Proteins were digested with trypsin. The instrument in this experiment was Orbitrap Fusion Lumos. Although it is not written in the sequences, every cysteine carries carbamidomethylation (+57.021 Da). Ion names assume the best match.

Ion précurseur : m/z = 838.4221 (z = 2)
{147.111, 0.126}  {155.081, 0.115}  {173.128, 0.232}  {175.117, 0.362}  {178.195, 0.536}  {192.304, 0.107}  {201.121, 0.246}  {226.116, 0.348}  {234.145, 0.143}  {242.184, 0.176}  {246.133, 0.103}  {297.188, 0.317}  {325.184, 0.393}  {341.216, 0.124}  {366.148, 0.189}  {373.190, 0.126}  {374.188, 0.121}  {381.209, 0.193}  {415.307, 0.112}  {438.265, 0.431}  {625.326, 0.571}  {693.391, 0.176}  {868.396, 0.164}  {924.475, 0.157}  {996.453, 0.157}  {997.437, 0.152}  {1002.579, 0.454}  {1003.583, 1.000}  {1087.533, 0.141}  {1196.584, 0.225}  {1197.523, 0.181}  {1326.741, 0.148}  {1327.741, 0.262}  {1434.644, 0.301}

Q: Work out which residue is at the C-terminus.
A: Lysine, symbol K.

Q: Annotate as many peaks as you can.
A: 147.111 (y1 +K) | 234.145 (y2 +S) | 381.209 (y3 +F) | 625.326 (y5 +PF) | 924.475 (y8 +EGL) | 1087.533 (y9 +Y) | 1434.644 (y12 +TDM) | 242.184 (b2 +LK)

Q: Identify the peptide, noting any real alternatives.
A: {"LKTDMYEGLPFFSK": "99%"}

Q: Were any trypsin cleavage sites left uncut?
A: Number missed: 1, directly after K2.

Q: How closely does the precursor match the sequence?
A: The calculated m/z comes out at 838.4236, for an error of -1.8 ppm.